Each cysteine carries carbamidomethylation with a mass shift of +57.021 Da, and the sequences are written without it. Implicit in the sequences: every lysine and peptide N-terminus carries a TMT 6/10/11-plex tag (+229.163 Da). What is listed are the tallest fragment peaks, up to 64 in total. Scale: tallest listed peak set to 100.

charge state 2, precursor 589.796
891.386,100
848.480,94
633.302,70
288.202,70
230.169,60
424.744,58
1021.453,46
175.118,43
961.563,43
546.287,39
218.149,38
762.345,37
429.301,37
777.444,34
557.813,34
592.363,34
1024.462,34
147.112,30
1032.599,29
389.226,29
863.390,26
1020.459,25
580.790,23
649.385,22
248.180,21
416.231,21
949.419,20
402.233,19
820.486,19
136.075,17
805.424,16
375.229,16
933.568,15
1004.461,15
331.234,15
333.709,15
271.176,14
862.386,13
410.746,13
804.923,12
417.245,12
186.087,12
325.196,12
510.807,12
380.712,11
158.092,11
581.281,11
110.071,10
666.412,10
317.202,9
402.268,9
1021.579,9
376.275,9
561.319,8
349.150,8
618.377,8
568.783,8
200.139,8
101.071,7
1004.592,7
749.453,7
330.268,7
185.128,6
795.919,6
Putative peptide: SSNDEELR
How sure: very strong, 99%
Mods: only the fixed ones | Chemical formula: C44[13C]4H80N13[15N]O20 | Share of listed intensity explained: 36% | Bond coverage: 5 of 7 | Protein's organism: Felis catus | Residues whose order the peaks leave open: S2-D4
Fragment annotation: y1-NH3 = 158.092 | y1 = 175.118 | cleaved tag = 230.169 | y2-NH3 = 271.176 | y2 = 288.202 | b1 = 317.202 | y3 = 417.245 | y4 = 546.287 | p-H2O^2 = 580.790 | p-NH3^2 = 581.281 | b4 = 633.302 | b5 = 762.345 | y7 = 862.386 | a6 = 863.390 | b6 = 891.386 | b7 = 1004.461

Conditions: Species of origin: Felis catus. The enzyme used for digestion was trypsin. For these measurements the instrument was Orbitrap Fusion Lumos.